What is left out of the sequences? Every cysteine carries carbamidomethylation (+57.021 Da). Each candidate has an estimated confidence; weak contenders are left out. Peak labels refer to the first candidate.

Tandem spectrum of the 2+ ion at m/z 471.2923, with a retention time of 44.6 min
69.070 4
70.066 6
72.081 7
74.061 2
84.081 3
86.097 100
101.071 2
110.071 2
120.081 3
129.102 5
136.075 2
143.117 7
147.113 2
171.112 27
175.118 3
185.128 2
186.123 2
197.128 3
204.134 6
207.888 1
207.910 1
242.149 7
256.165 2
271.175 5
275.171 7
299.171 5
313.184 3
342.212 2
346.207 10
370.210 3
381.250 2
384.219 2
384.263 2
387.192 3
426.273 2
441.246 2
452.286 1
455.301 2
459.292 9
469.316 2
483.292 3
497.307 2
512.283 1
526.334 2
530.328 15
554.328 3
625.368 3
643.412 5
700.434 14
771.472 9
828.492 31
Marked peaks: 147.113 (y1+) | 204.134 (y2+) | 275.171 (y3+) | 346.207 (y4+) | 459.292 (y5+) | 530.328 (y6+) | 643.412 (y7+) | 700.434 (y8+) | 771.472 (y9+) | 828.492 (y10+) | 171.112 (b2+) | 242.149 (b3+) | 299.171 (b4+) | 483.292 (b6+) | 129.102 (y1-H2O+) | 186.123 (y2-H2O+) | 143.117 (a2+) | 271.175 (a4+) | 185.128 (internal LA) | 256.165 (internal ALA) | 313.184 (internal AGLA) | 84.081 (imm. K-NH3) | 86.097 (imm. L/I)
Leading candidate: IGAGLALAAGK
Probability correct: 0.99
Alternatives: none
Chemical formula: C42H76N12O12 | Calculated mass: 940.5706 Da | Error: -0.6 ppm | Cleavages seen: 10 of 10 | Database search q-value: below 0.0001 | Protein match: DoxX family protein (RAM_47365, A0A9R0UGY9) | Measured neutral mass: 940.570 Da

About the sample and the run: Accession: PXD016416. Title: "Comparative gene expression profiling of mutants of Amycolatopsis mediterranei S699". Material from Amycolatopsis mediterranei S699 was analysed. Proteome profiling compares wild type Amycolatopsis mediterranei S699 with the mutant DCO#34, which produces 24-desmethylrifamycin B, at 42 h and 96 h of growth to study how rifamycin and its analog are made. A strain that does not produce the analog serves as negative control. Cleaved with trypsin. MS used: Q Exactive.